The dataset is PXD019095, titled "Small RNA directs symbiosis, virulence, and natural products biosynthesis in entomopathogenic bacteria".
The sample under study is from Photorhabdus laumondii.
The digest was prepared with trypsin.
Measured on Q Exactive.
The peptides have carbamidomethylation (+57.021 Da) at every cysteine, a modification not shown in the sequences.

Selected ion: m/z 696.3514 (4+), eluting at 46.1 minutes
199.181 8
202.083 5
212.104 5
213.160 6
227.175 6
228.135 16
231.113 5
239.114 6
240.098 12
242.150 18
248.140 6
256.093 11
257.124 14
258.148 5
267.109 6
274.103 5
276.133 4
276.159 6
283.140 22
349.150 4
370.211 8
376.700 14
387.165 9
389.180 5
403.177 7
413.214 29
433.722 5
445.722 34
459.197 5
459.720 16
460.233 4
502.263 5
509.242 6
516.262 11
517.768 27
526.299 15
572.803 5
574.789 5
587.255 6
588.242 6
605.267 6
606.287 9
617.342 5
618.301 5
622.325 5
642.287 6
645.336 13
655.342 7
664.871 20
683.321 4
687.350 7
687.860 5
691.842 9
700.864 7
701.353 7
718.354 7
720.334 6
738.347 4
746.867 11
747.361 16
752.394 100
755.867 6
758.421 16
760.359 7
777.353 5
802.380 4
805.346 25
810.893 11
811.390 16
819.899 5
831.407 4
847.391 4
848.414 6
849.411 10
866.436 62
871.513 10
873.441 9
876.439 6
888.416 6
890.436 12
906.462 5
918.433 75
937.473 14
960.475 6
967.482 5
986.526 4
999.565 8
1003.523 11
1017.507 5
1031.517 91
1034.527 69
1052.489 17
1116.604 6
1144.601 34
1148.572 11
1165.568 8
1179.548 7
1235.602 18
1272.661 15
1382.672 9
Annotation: 276.159 (y(2)+), 413.214 (y(3)+), 526.299 (y(4)+), 655.342 (y(5)+), 752.394 (y(6)+), 376.700 (y(6)++), 866.436 (y(7)+), 433.722 (y(7)++), 937.473 (y(8)+), 1034.527 (y(9)+), 517.768 (y(9)++), 1148.572 (y(10)+), 574.789 (y(10)++), 1235.602 (y(11)+), 618.301 (y(11)++), 1382.672 (y(12)+), 691.842 (y(12)++), 755.867 (y(13)++), 819.899 (y(14)++), 876.439 (y(15)++), 622.325 (y(16)+++), 274.103 (b(3)+), 642.287 (b(6)+), 805.346 (b(7)+), 403.177 (b(7)++), 918.433 (b(8)+), 459.720 (b(8)++), 1031.517 (b(9)+), 516.262 (b(9)++), 1144.601 (b(10)+), 572.803 (b(10)++), 1272.661 (b(11)+), 700.864 (b(12)++), 258.148 (y(2)-H2O+), 849.411 (y(7)-NH3+), 460.233 (y(8)-H2O++), 1017.507 (y(9)-NH3+), 683.321 (y(12)-NH3++), 746.867 (y(13)-H2O++), 747.361 (y(13)-NH3++), 810.893 (y(14)-H2O++), 811.390 (y(14)-NH3++), 256.093 (b(3)-H2O+), 777.353 (a(7)+), 890.436 (a(8)+), 1003.523 (a(9)+), 1116.604 (a(10)+), 199.181 (int II-CO), 202.083 (int SN), 212.104 (int NP), 227.175 (int II), 239.114 (int HE-CO), 242.150 (int LQ), 248.140 (int QF-CO), 257.124 (int QQ), 267.109 (int HE), 276.133 (int QF), 283.140 (int NPA), 349.150 (int FSN), 370.211 (int LQQ), 509.242 (int EIHE), 606.287 (int PEIHE), 645.336 (int PDRYI), 758.421 (int PDRYII)
Call: ASDPDRYIILQQFSNPANPEIHEK
Est. probability: 99%
Also possible: none
Calculated monoisotopic mass: 2781.3722 Da; Mass error: +1.5 ppm; Bonds covered: 18 of 23; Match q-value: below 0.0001; Protein match: Cysteine synthase (cysK, A0A6L9JIC4); Protein positions: 132-155; Species: Photorhabdus laumondii; Observed mass: 2781.376 Da; Stretches of unproven order: A1-D3, P4-R6, E23-K24